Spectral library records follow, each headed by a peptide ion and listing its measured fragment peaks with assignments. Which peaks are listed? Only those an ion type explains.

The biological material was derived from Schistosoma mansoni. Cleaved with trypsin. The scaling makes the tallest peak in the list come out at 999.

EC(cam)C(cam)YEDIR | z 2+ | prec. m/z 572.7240
84.0448	272 Imm-E-H2O,
86.0971	458 Imm-L/I,
102.0552	180 a1,
133.0429	303 Imm-C(cam),
136.0757	113 Imm-Y,
158.0924	39 y1-NH3,
175.1189	212 y1,
271.1766	40 y2-NH3,
272.0699	96 b2-H2O,
288.2028	999 y2,
290.0797	34 b2,
403.2296	144 y3,
408.1400	26 int YED,
432.1010	91 b3-H2O,
514.2609	56 y4-H2O,
532.2731	220 y4,
568.1718	48 int C(cam)YED,
695.3351	423 y5,
838.3390	70 y6-NH3,
855.3660	529 y6
Est. probability: 99%

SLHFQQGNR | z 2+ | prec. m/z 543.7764
84.0451	71 Imm-Q-NH3,
86.0969	333 Imm-L/I,
87.0560	58 Imm-N,
101.0712	76 Imm-Q,
110.0717	793 Imm-H,
112.0874	30 Imm-R-NH3,
120.0809	32 Imm-F,
173.1285	180 a2,
175.1193	104 y1,
183.1128	44 b2-H2O,
251.1495	26 int LH,
257.1398	130 int HF-CO,
285.1346	138 int HF,
320.1724	138 b3-H2O,
338.1825	223 b3,
443.7173	53 y7++,
474.2434	80 y4,
602.3020	194 y5,
732.3389	40 y6-NH3,
749.3693	999 y6,
886.4257	150 y7
Est. probability: 99%